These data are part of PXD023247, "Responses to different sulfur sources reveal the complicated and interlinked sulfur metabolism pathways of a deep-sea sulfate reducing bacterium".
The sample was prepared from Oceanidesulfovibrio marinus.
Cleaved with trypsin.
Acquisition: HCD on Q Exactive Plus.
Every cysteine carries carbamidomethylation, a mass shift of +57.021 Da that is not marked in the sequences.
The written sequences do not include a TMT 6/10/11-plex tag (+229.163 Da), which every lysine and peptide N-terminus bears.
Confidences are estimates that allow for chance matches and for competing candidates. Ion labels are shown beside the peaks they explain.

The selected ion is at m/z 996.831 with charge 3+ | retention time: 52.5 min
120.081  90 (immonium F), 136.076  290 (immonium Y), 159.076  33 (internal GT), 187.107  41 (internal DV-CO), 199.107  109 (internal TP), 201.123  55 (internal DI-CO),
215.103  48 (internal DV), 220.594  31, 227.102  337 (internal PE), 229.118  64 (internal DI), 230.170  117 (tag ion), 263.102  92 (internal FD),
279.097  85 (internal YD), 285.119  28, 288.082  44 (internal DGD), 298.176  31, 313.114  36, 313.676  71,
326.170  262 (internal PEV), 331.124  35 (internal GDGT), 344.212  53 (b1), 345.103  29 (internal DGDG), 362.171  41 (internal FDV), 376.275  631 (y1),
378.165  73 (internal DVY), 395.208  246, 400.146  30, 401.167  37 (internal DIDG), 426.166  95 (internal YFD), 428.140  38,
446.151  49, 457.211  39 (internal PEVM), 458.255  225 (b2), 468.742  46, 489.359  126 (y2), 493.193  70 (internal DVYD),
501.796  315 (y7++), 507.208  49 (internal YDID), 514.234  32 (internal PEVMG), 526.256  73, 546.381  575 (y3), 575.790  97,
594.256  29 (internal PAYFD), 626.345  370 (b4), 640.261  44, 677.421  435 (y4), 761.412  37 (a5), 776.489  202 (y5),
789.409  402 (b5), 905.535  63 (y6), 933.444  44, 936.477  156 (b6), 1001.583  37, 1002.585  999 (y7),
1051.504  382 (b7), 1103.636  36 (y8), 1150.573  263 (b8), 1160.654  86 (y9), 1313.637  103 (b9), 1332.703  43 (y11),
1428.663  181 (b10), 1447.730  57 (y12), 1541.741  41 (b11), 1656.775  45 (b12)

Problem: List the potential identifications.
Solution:
1) NNPAYFDVYDIDGDGTPEVMGIK	99%